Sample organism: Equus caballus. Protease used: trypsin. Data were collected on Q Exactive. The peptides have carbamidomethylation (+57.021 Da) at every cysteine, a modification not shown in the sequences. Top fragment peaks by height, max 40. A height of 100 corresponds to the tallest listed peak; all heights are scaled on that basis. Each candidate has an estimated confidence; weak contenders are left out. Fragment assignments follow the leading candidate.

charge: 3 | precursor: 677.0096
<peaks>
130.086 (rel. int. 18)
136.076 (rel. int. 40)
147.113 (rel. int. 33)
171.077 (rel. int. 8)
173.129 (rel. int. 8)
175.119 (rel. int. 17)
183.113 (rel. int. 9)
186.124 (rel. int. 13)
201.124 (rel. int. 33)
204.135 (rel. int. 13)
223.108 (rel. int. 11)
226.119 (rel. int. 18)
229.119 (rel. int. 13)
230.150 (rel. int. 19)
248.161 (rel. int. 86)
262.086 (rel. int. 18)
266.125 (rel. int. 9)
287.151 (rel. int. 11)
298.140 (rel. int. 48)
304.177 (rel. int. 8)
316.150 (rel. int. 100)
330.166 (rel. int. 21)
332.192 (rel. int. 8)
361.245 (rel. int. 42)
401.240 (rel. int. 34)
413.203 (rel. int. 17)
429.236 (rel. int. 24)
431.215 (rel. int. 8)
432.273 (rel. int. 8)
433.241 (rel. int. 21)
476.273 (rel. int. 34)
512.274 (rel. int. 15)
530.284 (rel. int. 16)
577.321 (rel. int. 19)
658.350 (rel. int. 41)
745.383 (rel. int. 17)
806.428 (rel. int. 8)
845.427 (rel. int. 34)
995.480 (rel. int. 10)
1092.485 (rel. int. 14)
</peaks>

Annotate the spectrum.
147.113 y1 +K, 204.135 y2 +G, 332.192 y3 +Q, 433.241 y4 +T, 658.350 y6 +PQ, 745.383 y7 +S, 995.480 y9 +SY, 304.177 b2 +FR, 432.273 b3 +K, 806.428 b6 +PYN, 130.086 y1-NH3, 186.124 y2-H2O, 287.151 b2-NH3, 298.140 int(VES-H2O), 316.150 int(VES), 136.076 immonium Y

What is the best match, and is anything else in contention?
FRKPYNVESYSPQTQGK (very strong, 99%)

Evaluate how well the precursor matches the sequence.
Referenced to the computed m/z of 677.0094, the error is +0.2 ppm.

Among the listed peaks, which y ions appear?
y1, y2, y3, y4, y6, y7 and y9.

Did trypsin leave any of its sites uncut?
1; cleavage was missed after R2.